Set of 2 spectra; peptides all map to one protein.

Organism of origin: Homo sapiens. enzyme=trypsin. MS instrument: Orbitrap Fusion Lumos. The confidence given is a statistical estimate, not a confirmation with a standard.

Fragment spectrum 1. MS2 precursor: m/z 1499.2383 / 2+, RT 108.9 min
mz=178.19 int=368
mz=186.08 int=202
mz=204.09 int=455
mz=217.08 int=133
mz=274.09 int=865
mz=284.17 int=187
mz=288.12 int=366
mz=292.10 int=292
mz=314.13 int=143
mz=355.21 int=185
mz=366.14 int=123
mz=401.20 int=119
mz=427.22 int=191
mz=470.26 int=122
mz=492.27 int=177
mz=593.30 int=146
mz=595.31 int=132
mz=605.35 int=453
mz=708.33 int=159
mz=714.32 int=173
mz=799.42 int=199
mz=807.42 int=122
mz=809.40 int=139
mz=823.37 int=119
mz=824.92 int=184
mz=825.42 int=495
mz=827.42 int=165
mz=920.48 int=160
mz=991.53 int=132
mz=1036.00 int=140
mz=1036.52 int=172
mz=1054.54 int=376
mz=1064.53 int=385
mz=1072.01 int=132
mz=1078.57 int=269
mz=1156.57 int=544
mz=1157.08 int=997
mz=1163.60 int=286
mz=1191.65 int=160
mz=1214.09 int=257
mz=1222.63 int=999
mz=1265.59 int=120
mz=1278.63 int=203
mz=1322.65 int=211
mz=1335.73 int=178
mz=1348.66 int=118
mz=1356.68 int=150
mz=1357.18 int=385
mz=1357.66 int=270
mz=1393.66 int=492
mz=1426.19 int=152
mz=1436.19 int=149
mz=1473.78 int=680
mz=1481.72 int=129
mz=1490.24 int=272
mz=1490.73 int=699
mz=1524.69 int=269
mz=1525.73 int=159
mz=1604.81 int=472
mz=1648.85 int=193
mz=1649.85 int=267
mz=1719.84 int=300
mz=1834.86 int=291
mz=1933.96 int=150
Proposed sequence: VADALTN(deam)AVAHVDDMPNALSALSDLHAHK (95%)
Assigned peaks: 1157.08 y22^2+i, 1490.73 prec-NH3^2, 1473.78 y14, 1156.57 y22^2, 1393.66 b14, 1604.81 y15, 605.35 y5, 1064.53 b11, 1357.18 y26^2+i, 288.12 internal TN(deam)A, 1719.84 y16, 1834.86 y17, 1163.60 b12, 1490.24 prec-H2O^2, 1357.66 b27^2, 1078.57 y10, 1524.69 b15, 1214.09 y23^2, 1278.63 b13, 284.17 y2, 355.21 y3, 492.27 y4, 920.48 y8, 1191.65 y11, 1426.19 b28^2, 1933.96 y18, 1356.68 y26^2, 1036.00 y19^2, 217.08 internal TN(deam), 991.53 y9, 807.42 y7, 470.26 b5, 401.20 internal DALT, 1348.66 b27-H2O^2

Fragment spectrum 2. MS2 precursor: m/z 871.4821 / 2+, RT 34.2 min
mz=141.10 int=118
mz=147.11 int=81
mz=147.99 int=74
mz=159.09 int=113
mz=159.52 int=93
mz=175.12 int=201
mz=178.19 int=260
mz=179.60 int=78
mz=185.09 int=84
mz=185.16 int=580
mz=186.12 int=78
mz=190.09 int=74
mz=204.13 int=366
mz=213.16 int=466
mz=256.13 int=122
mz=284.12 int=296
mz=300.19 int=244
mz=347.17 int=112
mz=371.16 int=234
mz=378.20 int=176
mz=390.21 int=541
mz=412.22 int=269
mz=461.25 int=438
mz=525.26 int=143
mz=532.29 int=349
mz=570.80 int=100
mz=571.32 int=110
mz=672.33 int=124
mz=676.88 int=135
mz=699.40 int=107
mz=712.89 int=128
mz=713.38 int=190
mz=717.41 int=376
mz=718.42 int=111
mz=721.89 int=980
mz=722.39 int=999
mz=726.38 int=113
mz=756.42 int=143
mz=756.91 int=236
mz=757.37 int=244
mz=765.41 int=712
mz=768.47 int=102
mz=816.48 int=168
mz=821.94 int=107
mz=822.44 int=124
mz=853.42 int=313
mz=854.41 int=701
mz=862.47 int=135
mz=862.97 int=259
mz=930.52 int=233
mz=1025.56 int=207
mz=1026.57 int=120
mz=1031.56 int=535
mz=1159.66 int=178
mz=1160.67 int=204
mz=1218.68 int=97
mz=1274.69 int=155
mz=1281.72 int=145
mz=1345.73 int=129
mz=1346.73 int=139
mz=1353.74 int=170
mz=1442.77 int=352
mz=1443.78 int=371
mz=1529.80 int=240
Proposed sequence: VLSPADKTNVK(cam)AAWGK (90%)
Assigned peaks: 722.39 y13^2+i, 721.89 y13^2, 765.41 y14^2, 185.16 a2, 390.21 y3, 1031.56 y9, 213.16 b2, 461.25 y4, 717.41 y6, 1443.78 y13+i, 204.13 y2, 1442.77 y13, 532.29 y5, 284.12 internal PAD, 412.22 internal PADK, 862.97 prec-NH3^2, 300.19 b3, 1529.80 y14, 371.16 internal SPAD, 930.52 y8, 1025.56 b10, 1160.67 y10+i, 713.38 y13-NH3^2, 1159.66 y10, 816.48 y7, 1274.69 y11, 1281.72 b12, 1346.73 y12+i, 676.88 b13^2, 862.47 prec-H2O^2, 1345.73 y12, 712.89 y13-H2O^2, 822.44 y15^2+i, 256.13 internal SPA, 159.09 Imm-W, 821.94 y15^2, 185.09 internal SP, 147.11 y1, 186.12 y2-H2O

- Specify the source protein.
  Hemoglobin subunit alpha (HBA1, P69905).

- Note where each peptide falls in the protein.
  VLSPADKTNVKAAWGK (2-17), VADALTNAVAHVDDMPNALSALSDLHAHK (63-91).

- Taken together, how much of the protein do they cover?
  Of 142 residues, they cover 45 (32%).